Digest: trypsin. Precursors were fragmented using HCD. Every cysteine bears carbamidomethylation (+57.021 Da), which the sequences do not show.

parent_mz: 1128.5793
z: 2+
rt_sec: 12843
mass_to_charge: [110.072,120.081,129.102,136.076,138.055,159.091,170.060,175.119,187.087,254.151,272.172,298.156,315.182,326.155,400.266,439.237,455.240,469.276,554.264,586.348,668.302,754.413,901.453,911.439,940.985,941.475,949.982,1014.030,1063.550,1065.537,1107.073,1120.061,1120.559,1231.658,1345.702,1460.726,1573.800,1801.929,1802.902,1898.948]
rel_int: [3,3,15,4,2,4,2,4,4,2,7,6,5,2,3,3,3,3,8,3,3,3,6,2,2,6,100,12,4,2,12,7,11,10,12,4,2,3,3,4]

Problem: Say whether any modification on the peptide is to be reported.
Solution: Reportable modification: yes; carbamylation on the N-terminus.

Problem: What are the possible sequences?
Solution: (carb)-WKPPMIDNPSYQGIWKPR, probability 0.99

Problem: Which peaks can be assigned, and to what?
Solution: 175.119 y1; 272.172 y2; 400.266 y3; 586.348 y4; 1231.658 y10; 1345.702 y11; 1460.726 y12; 1573.800 y13; 901.453 y15^2; 1898.948 y16; 949.982 y16^2; 1014.030 y17^2; 455.240 b3; 911.439 b7; 940.985 y16-18^2; 941.475 y16-17^2; 1120.061 parent-17^2; 315.182 WK internal; 326.155 PPM internal; 439.237 PPMI internal; 554.264 PPMID internal; 668.302 PPMIDN internal; 136.076 immonium Y; 159.091 immonium W; 1120.559 parent-17^2 M+1

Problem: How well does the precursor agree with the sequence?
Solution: The calculated m/z is 1128.5728, so the error is +5.8 ppm.

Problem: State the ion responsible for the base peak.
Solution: The ion observed at m/z 949.982 is y16^2. It represents the last 16 residues (PPMIDNPSYQGIWKPR), charge 2+.

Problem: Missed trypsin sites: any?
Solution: Missed sites: 0.